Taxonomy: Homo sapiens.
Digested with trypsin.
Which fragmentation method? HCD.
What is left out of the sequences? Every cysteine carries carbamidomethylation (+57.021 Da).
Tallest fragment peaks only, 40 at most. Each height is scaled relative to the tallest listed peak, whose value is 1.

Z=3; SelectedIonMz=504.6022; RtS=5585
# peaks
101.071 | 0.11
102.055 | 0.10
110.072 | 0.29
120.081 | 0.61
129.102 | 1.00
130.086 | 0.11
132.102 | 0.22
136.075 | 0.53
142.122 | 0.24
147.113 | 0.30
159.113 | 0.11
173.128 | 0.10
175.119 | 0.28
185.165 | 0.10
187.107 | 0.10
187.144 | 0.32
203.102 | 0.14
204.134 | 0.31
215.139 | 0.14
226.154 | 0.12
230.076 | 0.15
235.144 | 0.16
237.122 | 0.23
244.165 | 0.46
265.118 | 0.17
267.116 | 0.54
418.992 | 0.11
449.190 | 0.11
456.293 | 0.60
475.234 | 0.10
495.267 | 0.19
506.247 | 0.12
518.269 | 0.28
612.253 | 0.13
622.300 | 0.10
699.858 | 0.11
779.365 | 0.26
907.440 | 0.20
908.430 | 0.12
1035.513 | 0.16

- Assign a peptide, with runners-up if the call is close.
  1) ITYVKGDLFACPK: near certain

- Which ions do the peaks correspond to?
  120.081: imm(F)
129.102: y1-H2O
130.086: y1-NH3
136.075: imm(Y)
147.113: y1
187.144: a2
215.139: b2
226.154: y2-H2O
244.165: y2
475.234: y4
518.269: y9 2+
622.300: y5
699.858: y12 2+
907.440: y8

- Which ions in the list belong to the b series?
  b2.

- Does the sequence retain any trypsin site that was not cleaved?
  The enzyme failed to cut after K5, giving a count of 1.

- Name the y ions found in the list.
  y1, y2, y4, y5, y8, y9 and y12.

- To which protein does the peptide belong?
  ADP-ribose glycohydrolase OARD1 (OARD1, Q9Y530), residues 14 to 26.